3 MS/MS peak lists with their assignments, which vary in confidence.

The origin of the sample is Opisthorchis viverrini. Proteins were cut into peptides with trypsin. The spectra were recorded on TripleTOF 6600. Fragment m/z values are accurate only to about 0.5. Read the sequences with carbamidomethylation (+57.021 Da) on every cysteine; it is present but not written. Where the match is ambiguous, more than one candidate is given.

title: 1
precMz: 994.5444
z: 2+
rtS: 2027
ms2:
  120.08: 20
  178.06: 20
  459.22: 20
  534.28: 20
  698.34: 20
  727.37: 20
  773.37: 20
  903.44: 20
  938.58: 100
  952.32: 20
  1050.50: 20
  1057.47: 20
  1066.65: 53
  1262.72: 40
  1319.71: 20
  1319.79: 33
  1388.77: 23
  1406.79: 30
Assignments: 120.08 (immonium F); 534.28 (y10++); 698.34 (a7); 938.58 (y9); 1050.50 (b10); 1066.65 (y10); 1262.72 (y12); 1319.79 (y13); 1388.77 (y14-H2O); 1406.79 (y14)
Match: LFFSSSGPVQPVLNTIGPK
P(correct): 90%
Mass error: -1.8 ppm | Backbone bonds with an ion: 5 of 18 | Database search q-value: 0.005 | Order not shown by the fragments: L1-S5, P8-V9, P11-K19

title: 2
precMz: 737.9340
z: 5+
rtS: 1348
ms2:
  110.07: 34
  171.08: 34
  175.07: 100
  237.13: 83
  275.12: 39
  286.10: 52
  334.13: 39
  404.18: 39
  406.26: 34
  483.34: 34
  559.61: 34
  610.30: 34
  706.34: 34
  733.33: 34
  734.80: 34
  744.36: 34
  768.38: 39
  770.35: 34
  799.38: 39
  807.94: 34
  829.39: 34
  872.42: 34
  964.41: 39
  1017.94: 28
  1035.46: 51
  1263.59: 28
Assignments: no assignments
Match: none found

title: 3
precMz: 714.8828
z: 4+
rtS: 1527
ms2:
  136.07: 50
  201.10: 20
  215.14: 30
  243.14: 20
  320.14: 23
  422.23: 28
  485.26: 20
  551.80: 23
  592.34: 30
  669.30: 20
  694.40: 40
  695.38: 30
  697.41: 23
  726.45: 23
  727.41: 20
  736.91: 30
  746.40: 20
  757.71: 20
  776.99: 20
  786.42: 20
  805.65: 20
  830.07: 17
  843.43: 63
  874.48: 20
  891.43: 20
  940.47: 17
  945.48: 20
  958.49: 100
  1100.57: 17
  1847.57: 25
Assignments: 215.14 (a2); 243.14 (b2); 422.23 (y7++); 592.34 (b5); 746.40 (y6); 776.99 (b14-H2O++); 786.42 (b14++); 843.43 (y7); 940.47 (y8-H2O); 958.49 (y8)
Match: ELHIVPKPLNDNTVQSIDPQETQIK
P(correct): 90%
Mass error: -0.3 ppm | Backbone bonds with an ion: 6 of 24 | Order not shown by the fragments: E1-L2, H3-V5, P6-V14, Q15-I17, Q20-K25